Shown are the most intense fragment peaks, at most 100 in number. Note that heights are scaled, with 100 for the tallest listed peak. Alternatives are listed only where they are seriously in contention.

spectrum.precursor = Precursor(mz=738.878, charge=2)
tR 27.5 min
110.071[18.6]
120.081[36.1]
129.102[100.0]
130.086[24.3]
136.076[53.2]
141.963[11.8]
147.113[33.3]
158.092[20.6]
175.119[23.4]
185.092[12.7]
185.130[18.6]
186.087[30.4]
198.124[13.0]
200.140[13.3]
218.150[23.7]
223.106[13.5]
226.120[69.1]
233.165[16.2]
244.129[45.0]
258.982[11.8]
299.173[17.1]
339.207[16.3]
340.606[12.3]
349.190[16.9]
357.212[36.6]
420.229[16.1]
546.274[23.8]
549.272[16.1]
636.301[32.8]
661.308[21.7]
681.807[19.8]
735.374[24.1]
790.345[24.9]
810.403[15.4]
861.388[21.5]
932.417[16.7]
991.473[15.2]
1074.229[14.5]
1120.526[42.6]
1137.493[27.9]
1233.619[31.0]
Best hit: DKIEQQVSEAMAK
Confidence in the match: 99%
Chemical formula: C61H105N17O23S | Calculated mass: 1475.7290 Da | Intensity explained: 53% | Bonds covered: 10 of 12 | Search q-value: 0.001 | Measured neutral mass: 1475.741 Da
Identified fragments: 129.102 = y1-H2O; 226.120 = b2-H2O; 244.129 = b2; 1120.526 = y10; 357.212 = b3; 147.113 = y1; 636.301 = y6; 1233.619 = y11; 130.086 = y1-NH3; 735.374 = y7; 218.150 = y2; 349.190 = y3; 339.207 = b3-H2O; 420.229 = y4; 549.272 = y5; 991.473 = y9; 200.140 = y2-H2O

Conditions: The proteins had been digested by trypsin. Data were collected with HCD fragmentation on Q Exactive.